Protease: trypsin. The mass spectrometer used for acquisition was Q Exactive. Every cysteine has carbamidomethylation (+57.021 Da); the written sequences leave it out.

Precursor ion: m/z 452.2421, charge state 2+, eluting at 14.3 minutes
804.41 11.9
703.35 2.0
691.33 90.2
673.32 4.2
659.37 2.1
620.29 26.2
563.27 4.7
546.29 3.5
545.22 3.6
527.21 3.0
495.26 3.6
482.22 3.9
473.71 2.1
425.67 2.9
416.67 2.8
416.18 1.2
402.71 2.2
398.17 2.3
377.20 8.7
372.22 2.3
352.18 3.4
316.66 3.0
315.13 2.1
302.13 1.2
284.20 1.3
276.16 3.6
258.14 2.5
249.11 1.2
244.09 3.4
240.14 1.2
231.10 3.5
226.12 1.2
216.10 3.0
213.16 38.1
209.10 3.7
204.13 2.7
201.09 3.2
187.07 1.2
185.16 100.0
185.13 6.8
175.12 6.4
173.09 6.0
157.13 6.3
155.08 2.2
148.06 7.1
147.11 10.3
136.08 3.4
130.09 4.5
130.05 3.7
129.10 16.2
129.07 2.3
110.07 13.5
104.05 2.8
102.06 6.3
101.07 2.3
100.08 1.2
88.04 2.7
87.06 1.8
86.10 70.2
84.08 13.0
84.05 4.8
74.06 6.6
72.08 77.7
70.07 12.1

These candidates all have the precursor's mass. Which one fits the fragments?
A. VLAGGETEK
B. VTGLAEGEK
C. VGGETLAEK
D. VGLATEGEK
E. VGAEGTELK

Answer: A

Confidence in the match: confident
Fragment assignments:
72.08 → imm. V
74.06 → imm. T
84.05 → imm. E-H2O
84.08 → imm. K-NH3
86.10 → imm. L/I
101.07 → int(AG-CO)
102.06 → imm. E
129.07 → int(AG)
129.10 → y_1-H2O
130.09 → y_1-NH3
147.11 → y_1
157.13 → int(LA-CO)
185.13 → int(LA)
185.16 → a_2
187.07 → int(GE)
213.16 → b_2
231.10 → int(ET)
244.09 → int(GGE)
258.14 → y_2-H2O
276.16 → y_2
284.20 → b_3
302.13 → y_6-NH3²⁺
315.13 → int(AGGE)
377.20 → y_3
402.71 → y_8²⁺
563.27 → y_5
620.29 → y_6
673.32 → y_7-H2O
691.33 → y_7
804.41 → y_8